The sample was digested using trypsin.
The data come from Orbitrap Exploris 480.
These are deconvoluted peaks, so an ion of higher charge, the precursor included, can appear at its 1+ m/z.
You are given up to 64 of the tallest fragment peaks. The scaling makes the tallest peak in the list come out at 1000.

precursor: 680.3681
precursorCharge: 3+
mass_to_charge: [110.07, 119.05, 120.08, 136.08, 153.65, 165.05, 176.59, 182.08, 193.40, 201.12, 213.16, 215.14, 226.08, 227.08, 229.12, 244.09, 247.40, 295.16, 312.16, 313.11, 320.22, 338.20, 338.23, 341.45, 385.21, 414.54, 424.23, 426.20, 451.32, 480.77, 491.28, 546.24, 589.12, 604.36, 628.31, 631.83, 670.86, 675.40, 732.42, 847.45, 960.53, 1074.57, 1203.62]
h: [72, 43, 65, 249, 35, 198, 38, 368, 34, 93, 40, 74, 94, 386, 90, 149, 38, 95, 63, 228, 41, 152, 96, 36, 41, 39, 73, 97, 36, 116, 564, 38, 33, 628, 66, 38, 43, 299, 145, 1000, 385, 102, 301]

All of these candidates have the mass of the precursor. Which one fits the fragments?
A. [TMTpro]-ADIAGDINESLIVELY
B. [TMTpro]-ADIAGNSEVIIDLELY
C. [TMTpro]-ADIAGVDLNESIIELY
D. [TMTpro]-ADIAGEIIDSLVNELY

Choice A, [TMTpro]-ADIAGDINESLIVELY. The b and y ions that match come to 10 for A, 6 for B, 6 for C and 6 for D.

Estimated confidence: confident
Peak annotations:
y1	182.08
y2	295.16
b2	491.28
b3	604.36
b4	675.40
b5	732.42
b6	847.45
b7	960.53
b8	1074.57
b9	1203.62
int. SL	201.12
int. IV	213.16
int. NE-18	226.08
int. DI	229.12
int. NE	244.09
immonium Y	136.08